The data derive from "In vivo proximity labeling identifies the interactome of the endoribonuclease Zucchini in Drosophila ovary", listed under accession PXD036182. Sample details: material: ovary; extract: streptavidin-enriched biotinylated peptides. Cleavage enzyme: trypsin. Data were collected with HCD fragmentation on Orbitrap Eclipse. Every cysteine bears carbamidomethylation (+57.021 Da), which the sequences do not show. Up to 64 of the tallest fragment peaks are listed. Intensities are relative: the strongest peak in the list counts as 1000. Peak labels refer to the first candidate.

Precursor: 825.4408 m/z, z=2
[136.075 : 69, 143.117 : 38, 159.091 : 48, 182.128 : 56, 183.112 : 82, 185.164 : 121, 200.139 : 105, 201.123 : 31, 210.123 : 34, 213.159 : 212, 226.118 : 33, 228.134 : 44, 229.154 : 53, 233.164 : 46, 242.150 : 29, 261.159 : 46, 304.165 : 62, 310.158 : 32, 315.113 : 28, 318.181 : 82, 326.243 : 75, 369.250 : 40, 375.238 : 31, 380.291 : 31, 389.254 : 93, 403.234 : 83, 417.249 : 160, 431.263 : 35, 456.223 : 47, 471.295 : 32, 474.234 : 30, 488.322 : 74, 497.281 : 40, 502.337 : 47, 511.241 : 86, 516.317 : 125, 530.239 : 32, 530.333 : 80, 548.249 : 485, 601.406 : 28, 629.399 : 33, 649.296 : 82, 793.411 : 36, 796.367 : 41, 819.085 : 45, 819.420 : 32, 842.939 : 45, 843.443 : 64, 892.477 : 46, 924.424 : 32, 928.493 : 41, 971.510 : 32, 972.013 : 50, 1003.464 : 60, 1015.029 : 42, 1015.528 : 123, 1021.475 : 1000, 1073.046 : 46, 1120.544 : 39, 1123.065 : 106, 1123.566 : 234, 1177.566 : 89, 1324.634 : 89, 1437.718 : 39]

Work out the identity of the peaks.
{"548.25": "y5", "649.30": "y6 +T", "796.37": "y7 +F", "924.42": "y9 +GA", "1021.48": "y10 +P", "511.24": "y10++", "1120.54": "y11 +V", "1177.57": "y12 +G", "1324.63": "y13 +F", "1437.72": "y14 +I", "213.16": "b2 +VI", "326.24": "b3 +I", "530.33": "b5 +FG", "629.40": "b6 +V", "530.24": "y5-H2O", "1003.46": "y10-H2O", "185.16": "a2", "502.34": "a5", "601.41": "a6", "226.12": "internal PGA", "233.16": "internal IF-CO", "261.16": "internal IF", "304.17": "internal FGV", "315.11": "internal PGC", "318.18": "internal IFG", "417.25": "internal IFGV", "431.26": "internal IIFG", "474.23": "internal PGAFT"}

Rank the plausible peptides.
#1 VIIFGVPGAFTPGCSK 99%